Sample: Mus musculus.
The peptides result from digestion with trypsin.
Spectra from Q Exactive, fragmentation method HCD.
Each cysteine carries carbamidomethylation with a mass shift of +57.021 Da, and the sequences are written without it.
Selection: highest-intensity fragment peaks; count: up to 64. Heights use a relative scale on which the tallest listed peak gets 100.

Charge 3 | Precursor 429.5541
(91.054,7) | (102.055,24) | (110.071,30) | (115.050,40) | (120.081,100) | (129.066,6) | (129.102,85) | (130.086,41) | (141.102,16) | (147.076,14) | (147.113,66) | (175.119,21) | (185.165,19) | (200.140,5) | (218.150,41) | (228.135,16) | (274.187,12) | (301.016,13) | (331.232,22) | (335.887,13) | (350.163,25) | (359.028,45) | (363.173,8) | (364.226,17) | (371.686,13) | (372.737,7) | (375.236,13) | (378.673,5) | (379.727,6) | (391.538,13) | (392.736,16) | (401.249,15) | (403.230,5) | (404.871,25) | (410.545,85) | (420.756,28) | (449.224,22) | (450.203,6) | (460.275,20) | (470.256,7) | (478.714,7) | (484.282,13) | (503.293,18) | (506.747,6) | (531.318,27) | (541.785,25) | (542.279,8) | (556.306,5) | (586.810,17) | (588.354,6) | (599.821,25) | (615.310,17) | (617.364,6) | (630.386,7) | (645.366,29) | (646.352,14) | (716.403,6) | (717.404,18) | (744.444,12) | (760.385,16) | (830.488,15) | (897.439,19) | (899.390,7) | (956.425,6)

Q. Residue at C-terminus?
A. The residue is lysine (K).

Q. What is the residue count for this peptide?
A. Number of residues: 10.

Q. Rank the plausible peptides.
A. {"FK(gg)HNDAELAK": 0.99}

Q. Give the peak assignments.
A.
immonium F	120.081
y1-H2O+	129.102
y1+	147.113
y1-NH3+	130.086
y2+	218.150
immonium H	110.071
y5+	531.318
immonium E	102.055
y3+	331.232
y8++	449.224
y4+	460.275
y8+	897.439
y7+	760.385
y7-H2O++	371.686
b7++	478.714
b7+	956.425
y2-H2O+	200.140
b5++	378.673

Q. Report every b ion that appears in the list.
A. b5 and b7.

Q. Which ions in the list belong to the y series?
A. y1, y2, y3, y4, y5, y7 and y8.